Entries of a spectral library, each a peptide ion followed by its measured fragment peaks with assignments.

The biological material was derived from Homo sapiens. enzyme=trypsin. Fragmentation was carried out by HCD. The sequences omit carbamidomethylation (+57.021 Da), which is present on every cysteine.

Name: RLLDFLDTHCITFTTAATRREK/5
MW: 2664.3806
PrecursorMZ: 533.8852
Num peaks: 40
227.102 10
270.192 12 b2
383.276 12 b3
395.234 10
416.299 8
453.240 9
466.768 14 y8^2+
498.304 100 b4
517.291 26 y9^2+
525.282 10
526.781 9
541.251 12
564.624 16 y14^3+
590.825 33 y10^2+
591.840 16
592.348 24
598.306 12 y15^3+
611.323 8
630.654 8
630.983 11
631.649 9
636.311 8 b10^2+
636.652 38 y16^3+
636.816 9 b10^2+ isotope
641.350 19 y11^2+
645.373 86 b5
648.361 9
668.680 8
674.345 14 y17^3+
697.890 17 y12^2+
714.362 8
730.421 13
734.375 10 b12-H2O^2+
777.907 30 y13^2+
818.362 8
843.498 8
844.514 9
867.463 8
873.488 9 b7
957.595 8
How sure: 99%

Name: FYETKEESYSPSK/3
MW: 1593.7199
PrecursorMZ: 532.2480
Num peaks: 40
110.072 10
120.081 100 F immonium
129.102 67 y1-H2O
130.087 12 y1-NH3
136.076 58 Y immonium
147.113 21 y1
230.151 9 internal TK
234.146 11 y2
260.198 11
265.120 8
283.144 61 a2
331.197 37 y3
369.193 7
418.231 17 y4
445.909 8
470.229 9
477.223 10
489.589 51
515.305 9
526.278 9
526.614 24
527.760 8 y9^2+
577.312 7
578.283 16 y10^2+
581.294 8 y5
633.797 21 y11-H2O^2+
642.807 11 y11^2+
646.294 18
650.841 9
668.319 18 y6
670.339 17
670.849 7
715.840 7
716.358 7
724.331 25 y12^2+
797.367 18 y7
908.406 10 y8-H2O
926.408 27 y8
1054.524 8 y9
1155.570 10 y10
How sure: 99%

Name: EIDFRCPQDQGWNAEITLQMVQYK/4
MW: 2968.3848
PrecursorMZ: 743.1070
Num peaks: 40
215.139 66 a2
242.151 20 internal LQ
310.175 41 y2
315.131 19 internal NAE
420.225 24 y3-H2O
421.210 28 y3-NH3
438.234 31 y3
515.257 25
537.304 50 y4
643.318 32 b5-H2O
646.297 20
668.345 59 y5
779.378 60 y6-NH3
787.874 23
796.402 100 y6
798.402 25
803.351 43 b6-H2O
828.432 22
828.938 24
850.375 24 b14-H2O^2+
859.379 33 b14^2+
859.867 30
909.488 70 y7
911.476 21
924.406 23
957.011 36
957.505 74
1010.535 89 y8
1013.554 45
1014.050 88
1024.554 28
1028.465 23 b8-H2O
1046.477 19 b8
1123.628 45 y9
1124.609 21
1143.492 33 b9-H2O
1162.501 24
1289.561 28 b10
1328.568 20 b11-H2O
1532.663 19 b12
How sure: 99%

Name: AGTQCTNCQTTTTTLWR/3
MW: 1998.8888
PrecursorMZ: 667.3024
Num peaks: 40
101.072 30 a2
104.053 15
129.103 41
133.043 19 C(cam) immonium
136.076 33
147.113 17
171.113 18
175.119 42 y1
185.092 25 internal TT-H2O
201.124 16
203.103 23 internal TT
212.103 28 b3-H2O
215.139 36 internal TL
229.130 15 y3-NH3^2+
230.114 25 b3
231.098 20
243.134 16
288.203 100
289.096 17 internal QC
340.162 23 b4-H2O
355.070 25
359.029 70
361.199 24 y2
372.225 15
429.090 24
474.283 23 y3
547.286 38
575.330 40 y4
582.605 15
597.336 17
659.347 47 y5-NH3
676.379 55 y5
769.397 15
777.426 81 y6
878.473 68 y7
894.471 22
978.469 16
979.525 48 y8
1048.493 31
1093.566 22
How sure: 99%

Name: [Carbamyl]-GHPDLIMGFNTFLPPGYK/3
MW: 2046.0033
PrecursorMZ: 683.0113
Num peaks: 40
213.088 3 internal PD
238.094 18 b2
318.143 4 internal PGY
326.171 3 internal PDL
359.029 4
429.091 4
433.209 14
438.199 3
439.256 4 internal PDLI
450.174 10 b4
464.250 16 y4
535.261 3
543.291 14
561.303 100 y5
563.251 24
564.261 10
613.782 3 b11^2+
648.344 5 a6
664.824 3
674.387 32 y6
676.342 42 b6
678.345 3
749.632 4
786.399 4
797.429 4
807.389 13 b7
814.503 4
815.518 4
821.456 17 y7
864.404 30 b8
866.406 4
922.505 8 y8
1011.477 8 b9
1013.497 3
1019.546 4
1037.567 4
1125.513 4 b10
1208.553 3 b11-H2O
1209.565 8
1226.557 3 b11
How sure: 99%